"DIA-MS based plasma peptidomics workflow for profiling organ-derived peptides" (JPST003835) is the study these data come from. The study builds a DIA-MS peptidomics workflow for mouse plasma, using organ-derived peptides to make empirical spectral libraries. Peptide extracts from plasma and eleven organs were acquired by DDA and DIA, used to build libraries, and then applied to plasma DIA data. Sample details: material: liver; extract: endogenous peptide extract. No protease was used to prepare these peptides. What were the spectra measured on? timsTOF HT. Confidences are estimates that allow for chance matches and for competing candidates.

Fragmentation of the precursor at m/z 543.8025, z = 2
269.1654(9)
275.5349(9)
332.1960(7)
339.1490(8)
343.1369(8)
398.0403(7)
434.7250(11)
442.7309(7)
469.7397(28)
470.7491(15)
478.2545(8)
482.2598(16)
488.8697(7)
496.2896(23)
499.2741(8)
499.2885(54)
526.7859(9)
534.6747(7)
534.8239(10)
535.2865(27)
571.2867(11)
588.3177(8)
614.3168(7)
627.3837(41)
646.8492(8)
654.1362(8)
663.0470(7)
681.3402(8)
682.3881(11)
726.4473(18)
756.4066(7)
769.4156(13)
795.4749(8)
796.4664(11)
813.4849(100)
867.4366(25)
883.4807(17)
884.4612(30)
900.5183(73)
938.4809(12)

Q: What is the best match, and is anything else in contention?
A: WSSVKPAQAL
Chance of being right: 99%

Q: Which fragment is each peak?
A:
343.1369,b3-18
442.7309,b8(2+)
469.7397,b9-17(2+)
478.2545,b9(2+)
482.2598,y5-17
499.2885,y5
535.2865,prec-17(2+)
571.2867,b5-17
588.3177,b5
627.3837,y6
726.4473,y7
756.4066,b7
795.4749,y8-18
796.4664,y8-17
813.4849,y8
867.4366,b8-17
884.4612,b8
900.5183,y9
938.4809,b9-17

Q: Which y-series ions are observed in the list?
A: y5, y6, y7, y8 and y9.

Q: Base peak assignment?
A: The ion y8 accounts for m/z 813.4849: the last 8 residues (SVKPAQAL), charge 1+.

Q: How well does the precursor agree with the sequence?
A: theoretical_mz=543.8007; error=+3.2 ppm.

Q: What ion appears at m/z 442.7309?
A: Ion: b8(2+). m/z: 442.7309. Corresponds to the first 8 residues (WSSVKPAQ), charge 2+.